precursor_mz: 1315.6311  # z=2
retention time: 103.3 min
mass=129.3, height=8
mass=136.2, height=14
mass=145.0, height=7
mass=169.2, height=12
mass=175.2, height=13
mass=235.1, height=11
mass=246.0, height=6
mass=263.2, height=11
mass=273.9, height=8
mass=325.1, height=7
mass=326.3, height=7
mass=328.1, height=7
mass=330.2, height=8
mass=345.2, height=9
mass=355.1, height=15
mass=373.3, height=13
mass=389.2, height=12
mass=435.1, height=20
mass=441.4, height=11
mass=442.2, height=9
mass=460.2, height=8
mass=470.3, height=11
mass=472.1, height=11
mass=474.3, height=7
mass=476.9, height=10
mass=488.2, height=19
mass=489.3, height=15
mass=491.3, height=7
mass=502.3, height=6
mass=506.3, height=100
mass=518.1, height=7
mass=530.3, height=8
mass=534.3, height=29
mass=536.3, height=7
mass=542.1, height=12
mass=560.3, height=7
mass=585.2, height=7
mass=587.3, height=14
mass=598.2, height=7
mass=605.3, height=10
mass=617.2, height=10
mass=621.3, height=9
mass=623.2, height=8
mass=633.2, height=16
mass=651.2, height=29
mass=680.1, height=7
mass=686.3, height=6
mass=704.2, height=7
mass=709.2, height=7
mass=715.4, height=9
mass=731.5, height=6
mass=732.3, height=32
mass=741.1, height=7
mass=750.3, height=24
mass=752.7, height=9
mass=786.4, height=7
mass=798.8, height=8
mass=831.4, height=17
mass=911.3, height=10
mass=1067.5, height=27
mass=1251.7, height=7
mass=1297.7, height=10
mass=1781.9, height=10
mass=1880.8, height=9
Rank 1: DTN[+0.9840]GVYVVPAFTGLGAPYWDPYAR (confidence 85%)
Molecular formula: C124H172N28O36 | Monoisotopic mass: 2629.2489 Da | Bond coverage: 10 of 23 | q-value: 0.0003 | Precursor neutral mass: 2629.248 Da
Interpreted peaks:
- 136.2: Imm-Y
- 175.2: y1
- 246.0: y2
- 389.2: b4
- 460.2: a5
- 470.3: b5-18
- 488.2: b5
- 506.3: y4
- 621.3: y5
- 623.2: a6
- 633.2: b6-18
- 651.2: b6
- 732.3: b7-18
- 750.3: b7
- 831.4: b8-18
- 1067.5: y8
- 1781.9: y16
- 1880.8: y17

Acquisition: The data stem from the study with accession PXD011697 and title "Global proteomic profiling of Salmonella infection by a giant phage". Biological source: Salmonella phage SPN3US. Protein cleavage by trypsin. Note that the instrument was Orbitrap Fusion Lumos. Fragment tolerance: 0.5 m/z.